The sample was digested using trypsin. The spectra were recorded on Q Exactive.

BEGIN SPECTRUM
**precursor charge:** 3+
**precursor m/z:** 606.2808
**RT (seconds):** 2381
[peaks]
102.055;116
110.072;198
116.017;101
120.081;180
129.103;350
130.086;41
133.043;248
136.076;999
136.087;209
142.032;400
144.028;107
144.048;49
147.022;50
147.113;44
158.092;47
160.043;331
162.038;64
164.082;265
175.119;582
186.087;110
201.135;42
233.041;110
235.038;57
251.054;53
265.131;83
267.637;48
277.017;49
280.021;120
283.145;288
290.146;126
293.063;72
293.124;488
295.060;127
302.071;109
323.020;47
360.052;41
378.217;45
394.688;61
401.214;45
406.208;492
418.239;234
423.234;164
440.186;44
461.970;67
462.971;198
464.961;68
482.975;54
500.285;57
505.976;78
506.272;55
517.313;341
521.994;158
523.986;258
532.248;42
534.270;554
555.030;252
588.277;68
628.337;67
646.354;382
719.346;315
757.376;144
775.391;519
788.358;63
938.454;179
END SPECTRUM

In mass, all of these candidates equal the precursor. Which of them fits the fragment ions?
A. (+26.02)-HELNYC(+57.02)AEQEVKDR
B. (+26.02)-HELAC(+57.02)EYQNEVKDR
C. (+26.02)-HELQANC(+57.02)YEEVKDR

C, peptide (+26.02)-HELQANC(+57.02)YEEVKDR.

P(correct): 0.90
Fragment ions: immonium Y (136.08), y1 (175.12), b4 (534.27), y6 (775.39), b3 (406.21), b2 (293.12), y5 (646.35), y4 (517.31), b6 (719.35), b1 (164.08), immonium C(cam) (133.04), y3 (418.24), a1 (136.09), immonium H (110.07), y7 (938.45), y6-H2O (757.38), y2 (290.15), immonium E (102.06), AN internal (186.09), a2 (265.13), b5-NH3 (588.28), y5-H2O (628.34), y4-NH3 (500.29), a4 (506.27), b4 2+ (267.64), y1-NH3 (158.09), y3-NH3 (401.21), a3 (378.22), b7 2+ (440.19)